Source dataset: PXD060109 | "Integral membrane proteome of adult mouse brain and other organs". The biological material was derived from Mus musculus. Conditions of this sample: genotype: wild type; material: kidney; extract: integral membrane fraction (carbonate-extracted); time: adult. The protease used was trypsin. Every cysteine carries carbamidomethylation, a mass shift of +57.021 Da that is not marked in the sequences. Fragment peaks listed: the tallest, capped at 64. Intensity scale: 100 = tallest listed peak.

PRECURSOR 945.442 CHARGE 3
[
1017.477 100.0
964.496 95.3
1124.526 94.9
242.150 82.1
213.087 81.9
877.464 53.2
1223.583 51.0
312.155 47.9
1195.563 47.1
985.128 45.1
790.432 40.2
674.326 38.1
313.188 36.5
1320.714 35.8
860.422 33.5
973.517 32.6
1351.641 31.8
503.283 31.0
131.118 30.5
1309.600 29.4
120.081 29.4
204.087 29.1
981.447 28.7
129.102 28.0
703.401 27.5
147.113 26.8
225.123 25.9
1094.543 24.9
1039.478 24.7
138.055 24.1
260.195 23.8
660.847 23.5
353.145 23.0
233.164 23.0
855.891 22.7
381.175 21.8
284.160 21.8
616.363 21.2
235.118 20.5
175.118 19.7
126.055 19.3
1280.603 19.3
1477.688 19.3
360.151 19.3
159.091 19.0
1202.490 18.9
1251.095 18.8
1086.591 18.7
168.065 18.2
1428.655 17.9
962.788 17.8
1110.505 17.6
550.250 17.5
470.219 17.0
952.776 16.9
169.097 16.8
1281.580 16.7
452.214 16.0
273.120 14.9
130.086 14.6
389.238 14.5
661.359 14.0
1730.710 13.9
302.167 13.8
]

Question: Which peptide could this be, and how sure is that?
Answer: LQAWVMHDIEGASSNACSSSSLNELK
Assignment confidence: 0.99

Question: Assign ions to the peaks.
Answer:
mz,ion
964.496,y9
1124.526,y10
242.150,b2
877.464,y8
1223.583,b10
1195.563,y11
790.432,y7
313.188,b3
860.422,y8-NH3
1351.641,b12
503.283,y4
1309.600,y12
981.447,b8
129.102,y1-H2O
703.401,y6
147.113,y1
225.123,b2-NH3
1094.543,b9
260.195,y2
855.891,b16 2+
616.363,y5
1280.603,b11
360.151,int(ASSN)
159.091,W immonium
273.120,int(SNA)
130.086,y1-NH3
389.238,y3

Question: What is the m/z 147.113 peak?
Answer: The ion y1 accounts for m/z 147.113: the last residue (K), charge 1+.

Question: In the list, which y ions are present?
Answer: y1, y2, y3, y4, y5, y6, y7, y8, y9, y10, y11 and y12.